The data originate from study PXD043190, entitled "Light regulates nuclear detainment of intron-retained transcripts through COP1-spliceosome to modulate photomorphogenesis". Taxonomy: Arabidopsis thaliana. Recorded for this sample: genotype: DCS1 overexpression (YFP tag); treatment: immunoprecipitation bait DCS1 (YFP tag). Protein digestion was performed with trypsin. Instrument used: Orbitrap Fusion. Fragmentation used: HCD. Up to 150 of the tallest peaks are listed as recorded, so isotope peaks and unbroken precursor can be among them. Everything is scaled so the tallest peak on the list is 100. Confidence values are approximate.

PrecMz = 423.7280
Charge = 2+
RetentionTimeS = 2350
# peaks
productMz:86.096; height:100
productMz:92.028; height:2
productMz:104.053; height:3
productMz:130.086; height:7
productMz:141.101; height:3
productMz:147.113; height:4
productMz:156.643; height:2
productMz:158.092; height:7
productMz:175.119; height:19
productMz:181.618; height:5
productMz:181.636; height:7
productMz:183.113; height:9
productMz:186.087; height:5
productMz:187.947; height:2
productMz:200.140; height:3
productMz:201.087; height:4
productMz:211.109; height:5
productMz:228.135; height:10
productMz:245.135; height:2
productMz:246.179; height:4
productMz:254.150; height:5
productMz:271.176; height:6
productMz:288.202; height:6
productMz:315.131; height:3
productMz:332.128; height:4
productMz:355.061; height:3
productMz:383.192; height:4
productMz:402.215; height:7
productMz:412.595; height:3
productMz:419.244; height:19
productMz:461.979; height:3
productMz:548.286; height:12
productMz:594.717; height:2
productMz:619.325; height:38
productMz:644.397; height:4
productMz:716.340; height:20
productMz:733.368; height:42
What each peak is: 175.119: y1, 288.202: y2, 419.244: y3, 548.286: y4, 619.325: y5, 733.368: y6, 228.135: b2, 158.092: y1-NH3, 402.215: y3-NH3, 716.340: y6-NH3, 211.109: b2-NH3, 200.140: a2, 271.176: a3, 186.087: NA internal, 201.087: AE internal, 315.131: NAE internal, 332.128: AEM internal, 86.096: imm(L/I), 104.053: imm(M)
Proposed sequence: INAEMLR
How sure: 99%
Other contenders: none
Mods: none | Molecular formula: C35H63N11O11S | Share of listed intensity explained: 81% | Bonds covered: 6 of 6 | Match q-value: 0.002 | Precursor neutral mass: 845.441 Da | Residues the ladder does not order: none